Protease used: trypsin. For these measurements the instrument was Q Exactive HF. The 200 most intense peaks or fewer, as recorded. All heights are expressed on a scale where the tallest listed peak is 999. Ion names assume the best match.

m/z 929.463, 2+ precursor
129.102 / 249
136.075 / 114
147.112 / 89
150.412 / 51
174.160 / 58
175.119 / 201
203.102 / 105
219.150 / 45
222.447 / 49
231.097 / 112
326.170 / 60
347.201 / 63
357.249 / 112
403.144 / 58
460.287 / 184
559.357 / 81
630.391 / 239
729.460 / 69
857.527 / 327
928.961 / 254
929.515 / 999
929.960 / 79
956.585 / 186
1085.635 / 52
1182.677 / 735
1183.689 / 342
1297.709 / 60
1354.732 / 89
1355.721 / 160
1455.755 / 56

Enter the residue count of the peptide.
It contains 18 residues.

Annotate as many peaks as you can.
175.12 y1, 347.20 y3, 460.29 y4, 559.36 y5, 630.39 y6, 729.46 y7, 857.53 y8, 956.59 y9, 1085.64 y10, 1182.68 y11, 1297.71 y12, 1354.73 y13, 231.10 b2, 403.14 b4, 203.10 a2, 326.17 int PEV, 1183.69 y11 iso1

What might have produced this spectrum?
* TEGDTGS(+27.99)PEVQVAVLTAR (high)

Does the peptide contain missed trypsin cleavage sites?
No site was missed.